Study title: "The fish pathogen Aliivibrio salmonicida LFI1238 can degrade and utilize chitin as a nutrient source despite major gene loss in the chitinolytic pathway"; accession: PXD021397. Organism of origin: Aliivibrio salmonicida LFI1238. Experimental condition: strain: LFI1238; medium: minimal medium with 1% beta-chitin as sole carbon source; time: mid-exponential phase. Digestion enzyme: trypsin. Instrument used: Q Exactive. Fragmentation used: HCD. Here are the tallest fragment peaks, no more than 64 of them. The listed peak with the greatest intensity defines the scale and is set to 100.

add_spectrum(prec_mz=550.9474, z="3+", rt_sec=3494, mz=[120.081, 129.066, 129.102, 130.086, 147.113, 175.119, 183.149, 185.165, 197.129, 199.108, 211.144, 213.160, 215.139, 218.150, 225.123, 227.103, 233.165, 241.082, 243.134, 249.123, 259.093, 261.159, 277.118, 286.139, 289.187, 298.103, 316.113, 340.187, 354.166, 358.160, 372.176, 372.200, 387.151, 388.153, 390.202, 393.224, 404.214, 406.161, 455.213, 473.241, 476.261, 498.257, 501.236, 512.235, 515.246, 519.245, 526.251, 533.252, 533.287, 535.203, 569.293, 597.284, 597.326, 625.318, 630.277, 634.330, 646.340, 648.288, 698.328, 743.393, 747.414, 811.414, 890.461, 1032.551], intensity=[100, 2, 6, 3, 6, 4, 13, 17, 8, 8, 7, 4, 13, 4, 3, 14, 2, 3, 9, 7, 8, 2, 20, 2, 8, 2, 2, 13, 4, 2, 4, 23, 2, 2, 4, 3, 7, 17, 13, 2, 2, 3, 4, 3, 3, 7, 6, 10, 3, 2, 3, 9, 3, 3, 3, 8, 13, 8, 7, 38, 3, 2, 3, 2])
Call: EIFEELFPLEDAAK
Reliability: 99%
Mods: none | Calculated monoisotopic mass: 1649.8189 Da | Mass error: +0.9 ppm | Share of listed intensity explained: 79% | Source protein: asparagine synthase (glutamine-hydrolyzing) (asnB, B6EHL2) | Protein positions: 500-513 | Species: Aliivibrio salmonicida | Residues whose order the peaks leave open: E1-I2
Annotation: {"y1": 147.113, "y2": 218.150, "y3": 289.187, "y4": 404.214, "y5": 533.252, "y6": 646.340, "y7": 743.393, "y7²⁺": 372.200, "y8": 890.461, "b2": 243.134, "b3": 390.202, "b4": 519.245, "b5": 648.288, "y1-H2O": 129.102, "y1-NH3": 130.086, "y5-H2O": 515.246, "b2-H2O": 225.123, "b4-H2O": 501.236, "b5-H2O": 630.277, "a2": 215.139, "PL-CO internal": 183.149, "PL internal": 211.144, "IF-CO internal": 233.165, "EE-H2O internal": 241.082, "FE-CO internal": 249.123, "EE internal": 259.093, "IF internal": 261.159, "FE internal": 277.118, "EDA-H2O internal": 298.103, "EDA internal": 316.113, "PLE internal": 340.187, "EEL-H2O internal": 354.166, "LED internal": 358.160, "EEL internal": 372.176, "EDAA internal": 387.151, "FEE-H2O internal": 388.153, "FEE internal": 406.161, "PLED internal": 455.213, "PLEDA internal": 526.251, "PLEDAA internal": 597.284, "imm. F": 120.081}